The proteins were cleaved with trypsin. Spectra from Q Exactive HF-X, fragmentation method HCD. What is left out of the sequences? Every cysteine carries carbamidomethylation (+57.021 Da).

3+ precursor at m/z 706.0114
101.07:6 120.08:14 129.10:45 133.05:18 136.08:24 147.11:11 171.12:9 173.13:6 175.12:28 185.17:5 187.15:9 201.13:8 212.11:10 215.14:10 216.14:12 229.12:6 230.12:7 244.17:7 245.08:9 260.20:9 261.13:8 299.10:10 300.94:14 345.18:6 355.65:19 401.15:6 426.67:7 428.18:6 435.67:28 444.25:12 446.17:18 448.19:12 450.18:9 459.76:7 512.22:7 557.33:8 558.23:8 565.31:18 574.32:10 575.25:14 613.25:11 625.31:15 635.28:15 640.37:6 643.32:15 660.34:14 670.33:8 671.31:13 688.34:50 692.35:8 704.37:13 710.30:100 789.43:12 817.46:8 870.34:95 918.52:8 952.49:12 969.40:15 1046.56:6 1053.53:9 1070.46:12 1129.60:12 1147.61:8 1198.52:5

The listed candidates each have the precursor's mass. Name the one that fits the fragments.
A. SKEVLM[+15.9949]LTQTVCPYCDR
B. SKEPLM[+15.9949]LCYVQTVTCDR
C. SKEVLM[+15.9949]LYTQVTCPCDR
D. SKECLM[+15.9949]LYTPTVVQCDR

A (SKEVLM[+15.9949]LTQTVCPYCDR).

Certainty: confident
Explained peaks: 710.30 y5, 870.34 y6, 435.67 y6++, 175.12 y1, 136.08 imm Y, 355.65 y5++, 133.05 imm C(cam), 565.31 b10-H2O++, 969.40 y7, 704.37 b6, 1129.60 b10-H2O, 1070.46 y8, 216.14 b2, 444.25 b4, 613.25 y4, 574.32 b10++, 212.11 int(TQ-H2O), 215.14 int(LT), 187.15 int(LT-CO), 450.18 y3, 261.13 int(LM[+15.9949]), 1147.61 b10, 817.46 b7, 918.52 b8, 557.33 b5, 201.13 int(TV), 426.67 y6-H2O++, 459.76 b8++, 230.12 int(TQ), 101.07 imm Q, 1046.56 b9, 173.13 int(TV-CO), 345.18 b3, 640.37 b6-CH4SO, 229.12 int(EV), 1198.52 y9